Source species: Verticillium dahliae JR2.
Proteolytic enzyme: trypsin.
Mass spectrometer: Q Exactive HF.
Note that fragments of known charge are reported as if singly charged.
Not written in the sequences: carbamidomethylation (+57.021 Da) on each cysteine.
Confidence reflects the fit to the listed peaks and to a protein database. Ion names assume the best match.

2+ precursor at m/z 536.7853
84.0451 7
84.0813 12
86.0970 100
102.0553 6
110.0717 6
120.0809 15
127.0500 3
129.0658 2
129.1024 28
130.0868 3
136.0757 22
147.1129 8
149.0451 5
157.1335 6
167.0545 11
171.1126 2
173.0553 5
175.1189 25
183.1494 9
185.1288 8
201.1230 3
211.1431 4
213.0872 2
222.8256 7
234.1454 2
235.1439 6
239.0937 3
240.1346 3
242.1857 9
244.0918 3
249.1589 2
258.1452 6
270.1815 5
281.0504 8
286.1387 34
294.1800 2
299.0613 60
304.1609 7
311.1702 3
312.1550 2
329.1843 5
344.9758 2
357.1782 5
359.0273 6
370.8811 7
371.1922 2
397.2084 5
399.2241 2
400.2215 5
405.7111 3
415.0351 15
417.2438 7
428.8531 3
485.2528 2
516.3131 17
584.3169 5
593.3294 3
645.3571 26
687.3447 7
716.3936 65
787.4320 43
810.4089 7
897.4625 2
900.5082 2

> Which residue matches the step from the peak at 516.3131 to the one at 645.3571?
The gap equals 129.0440 and corresponds to glutamate (E), which has a residue mass of 129.0426.

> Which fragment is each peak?
175.1189 [y1 +R] | 304.1609 [y2 +E] | 417.2438 [y3 +L] | 516.3131 [y4 +V] | 645.3571 [y5 +E] | 716.3936 [y6 +A] | 787.4320 [y7 +A] | 900.5082 [y8 +L] | 173.0553 [b2 +GD] | 286.1387 [b3 +L] | 357.1782 [b4 +A] | 400.2215 [y3-NH3] | 258.1452 [a3] | 329.1843 [a4] | 157.1335 [internal LA-CO] | 185.1288 [internal LA] | 371.1922 [internal DLAA] | 84.0451 [E-H2O immonium] | 86.0970 [L/I immonium] | 102.0553 [E immonium]

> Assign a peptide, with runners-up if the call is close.
GDLAAEVLER - 0.99